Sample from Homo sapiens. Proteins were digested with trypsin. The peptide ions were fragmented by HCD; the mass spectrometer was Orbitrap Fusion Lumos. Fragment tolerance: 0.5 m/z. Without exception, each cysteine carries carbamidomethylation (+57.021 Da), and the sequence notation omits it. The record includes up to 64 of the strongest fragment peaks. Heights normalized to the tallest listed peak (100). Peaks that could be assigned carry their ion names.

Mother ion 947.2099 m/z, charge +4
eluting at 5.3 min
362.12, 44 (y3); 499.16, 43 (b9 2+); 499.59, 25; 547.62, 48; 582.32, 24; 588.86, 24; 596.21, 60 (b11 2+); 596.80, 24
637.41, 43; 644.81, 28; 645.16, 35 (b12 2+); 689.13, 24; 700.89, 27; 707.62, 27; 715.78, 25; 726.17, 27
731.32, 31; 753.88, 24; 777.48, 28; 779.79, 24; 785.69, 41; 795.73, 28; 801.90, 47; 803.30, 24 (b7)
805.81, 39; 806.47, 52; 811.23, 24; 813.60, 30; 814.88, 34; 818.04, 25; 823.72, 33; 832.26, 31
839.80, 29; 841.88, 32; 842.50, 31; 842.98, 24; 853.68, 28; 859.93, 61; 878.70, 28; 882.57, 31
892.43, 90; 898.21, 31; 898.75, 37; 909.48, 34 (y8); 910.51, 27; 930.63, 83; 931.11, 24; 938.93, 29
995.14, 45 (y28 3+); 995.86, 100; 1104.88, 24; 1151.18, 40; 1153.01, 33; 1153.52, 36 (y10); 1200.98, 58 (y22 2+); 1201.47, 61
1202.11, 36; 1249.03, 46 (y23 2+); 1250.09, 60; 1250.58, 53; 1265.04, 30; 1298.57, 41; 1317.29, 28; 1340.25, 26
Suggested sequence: YGPQYGHPPPPPPPPEYGPHADSPVLMVYGLDQSK at M+1
Posterior probability: 0.85
Modifications: none | Elemental formula: C176H250N42O50S | Bond coverage: 8 of 34 | Protein match: Heterogeneous nuclear ribonucleoprotein L (HNRNPL, P14866) | Neutral mass: 3784.810 Da (M+1 peak)